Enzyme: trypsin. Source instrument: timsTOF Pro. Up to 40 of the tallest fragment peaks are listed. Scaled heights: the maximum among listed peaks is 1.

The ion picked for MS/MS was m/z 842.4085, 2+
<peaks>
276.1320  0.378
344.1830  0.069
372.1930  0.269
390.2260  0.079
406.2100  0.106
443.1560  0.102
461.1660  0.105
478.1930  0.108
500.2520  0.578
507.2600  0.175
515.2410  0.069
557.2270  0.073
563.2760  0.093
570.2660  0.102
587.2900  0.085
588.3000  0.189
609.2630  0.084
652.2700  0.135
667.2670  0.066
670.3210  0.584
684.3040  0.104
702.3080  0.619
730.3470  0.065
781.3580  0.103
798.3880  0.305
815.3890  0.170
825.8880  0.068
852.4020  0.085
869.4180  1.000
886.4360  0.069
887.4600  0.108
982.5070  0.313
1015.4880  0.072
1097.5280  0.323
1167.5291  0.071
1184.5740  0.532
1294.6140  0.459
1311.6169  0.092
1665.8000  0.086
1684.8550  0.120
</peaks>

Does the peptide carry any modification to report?
Yes - cyclisation to pyroglutamate on the N-terminus.

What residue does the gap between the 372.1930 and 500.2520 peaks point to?
The gap amounts to 128.0590; the matching residue is glutamine (Q) at residue mass 128.0586.

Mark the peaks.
{"y8": 869.4180, "b6": 702.3080, "y6": 670.3210, "b4": 500.2520, "y11": 1184.5740, "y12-H2O": 1294.6140, "internal FQ": 276.1320, "y10": 1097.5280, "y9": 982.5070, "y7": 798.3880, "b3": 372.1930, "y5": 507.2600, "b7": 815.3890, "internal FQSD": 478.1930, "y4": 406.2100, "b6-H2O": 684.3040, "y7-NH3": 781.3580, "b5-NH3": 570.2660, "y8-NH3": 852.4020, "b5": 587.2900, "y11-NH3": 1167.5291, "b8": 886.4360, "y13^2+": 730.3470}

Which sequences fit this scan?
1. [Gln->pyro-Glu]-QIFQSDIAQYTGMAK - 99%